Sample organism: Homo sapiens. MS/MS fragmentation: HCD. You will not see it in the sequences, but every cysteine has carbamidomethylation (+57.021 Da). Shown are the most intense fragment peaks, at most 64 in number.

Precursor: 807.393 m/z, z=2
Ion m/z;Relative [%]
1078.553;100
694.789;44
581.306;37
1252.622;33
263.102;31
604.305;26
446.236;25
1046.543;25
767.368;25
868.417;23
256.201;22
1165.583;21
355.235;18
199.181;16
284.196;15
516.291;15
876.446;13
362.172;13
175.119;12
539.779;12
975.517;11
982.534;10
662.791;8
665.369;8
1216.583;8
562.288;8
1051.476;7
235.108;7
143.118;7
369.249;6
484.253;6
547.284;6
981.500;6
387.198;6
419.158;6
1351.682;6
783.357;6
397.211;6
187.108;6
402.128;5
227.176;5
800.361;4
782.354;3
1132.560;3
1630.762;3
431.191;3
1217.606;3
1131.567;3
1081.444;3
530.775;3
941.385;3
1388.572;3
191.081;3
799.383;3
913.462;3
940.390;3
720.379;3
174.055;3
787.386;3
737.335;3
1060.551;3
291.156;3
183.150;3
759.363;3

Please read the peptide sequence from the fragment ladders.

The neutral mass is 1612.771 Da for the 2+ precursor at m/z 807.393.

y ladder, read from the C-terminal end, beginning with water plus a proton (19.018):
y1 175.119: +156.101 = R
y ion 446.236: +271.117 = possibly D + R
y ion 547.284: +101.048 = T
y ion 604.305: +57.021 = G
y ion 767.368: +163.063 = Y
y ion 868.417: +101.049 = T
y ion 981.500: +113.083 = L/I
y ion 1078.553: +97.053 = P
y ion 1165.583: +87.030 = S
y ion 1252.622: +87.039 = S
y ion 1351.682: +99.060 = V
Going from the last y ion to the whole peptide (MH+): 262.10 = possibly D + F, or M + M

b-ion series, N-terminus onward, starting at 1.007 (a proton):
b2 263.102: +262.095 = possibly D + F, or M + M
b3 362.172: +99.070 = V

The steps fix <gap 262.095>VSSPLTYGT<gap 271.117>R, where a mass stands for residues that they leave open. L stands for leucine or isoleucine, which have the same mass.

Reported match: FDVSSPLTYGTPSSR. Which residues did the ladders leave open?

262.095 = FD (calculated 262.095)
271.117 = PSS (calculated 271.117)
The whole peptide comes to 1612.773 Da, against 1612.771 measured.

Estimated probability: 99%
Marked peaks: 175.12 is y1 | 446.24 is y4 | 547.28 is y5 | 604.31 is y6 | 767.37 is y7 | 868.42 is y8 | 981.50 is y9 | 1078.55 is y10 | 539.78 is y10(2+) | 1165.58 is y11 | 1252.62 is y12 | 1351.68 is y13 | 263.10 is b2 | 362.17 is b3 | 1060.55 is y10-H2O | 530.78 is y10-H2O(2+) | 431.19 is b4-H2O | 235.11 is a2 | 187.11 is int. VS